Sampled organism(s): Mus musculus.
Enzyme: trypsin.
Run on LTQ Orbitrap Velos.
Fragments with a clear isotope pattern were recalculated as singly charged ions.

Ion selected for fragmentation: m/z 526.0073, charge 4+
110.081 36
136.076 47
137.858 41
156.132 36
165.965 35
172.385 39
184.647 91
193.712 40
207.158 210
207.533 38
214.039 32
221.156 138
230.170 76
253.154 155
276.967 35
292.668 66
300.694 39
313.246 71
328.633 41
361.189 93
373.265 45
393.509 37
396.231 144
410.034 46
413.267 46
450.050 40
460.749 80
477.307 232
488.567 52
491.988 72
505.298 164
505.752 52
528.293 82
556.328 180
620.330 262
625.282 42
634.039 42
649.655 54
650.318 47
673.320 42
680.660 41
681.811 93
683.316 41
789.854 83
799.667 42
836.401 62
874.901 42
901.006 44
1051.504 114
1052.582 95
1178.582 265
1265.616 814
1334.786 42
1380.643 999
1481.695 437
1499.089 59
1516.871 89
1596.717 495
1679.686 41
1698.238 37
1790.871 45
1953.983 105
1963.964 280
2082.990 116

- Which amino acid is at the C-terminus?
  Arginine, i.e. R.

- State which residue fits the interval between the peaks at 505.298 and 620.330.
  The interval measures 115.032 and matches aspartate (D), residue mass 115.027.

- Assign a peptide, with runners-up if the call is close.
  M(ox)K(tmt)DTDSEEEIREAFR 99%

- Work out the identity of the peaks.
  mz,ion
230.170,cleaved tag
253.154,b2(2+)
361.189,b4(2+)
396.231,y6(2+)
460.749,y7(2+)
477.307,a2
505.298,b2
556.328,b3-CH4SO
620.330,b3
789.854,y13-H2O(2+)
836.401,b5
1178.582,y9
1265.616,y10
1380.643,y11
1481.695,y12
1596.717,y13
1953.983,y14

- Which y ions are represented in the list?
  y6, y7, y9, y10, y11, y12, y13 and y14.

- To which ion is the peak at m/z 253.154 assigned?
  The peak at m/z 253.154 belongs to b2(2+), i.e. the first 2 residues (MK), charge 2+.

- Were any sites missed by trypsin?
  2, C-terminal to K2 and R11.

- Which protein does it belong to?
  Calmodulin-1 (Calm1, P0DP26), residues 77 to 91; number of other genes with the same peptide: 2.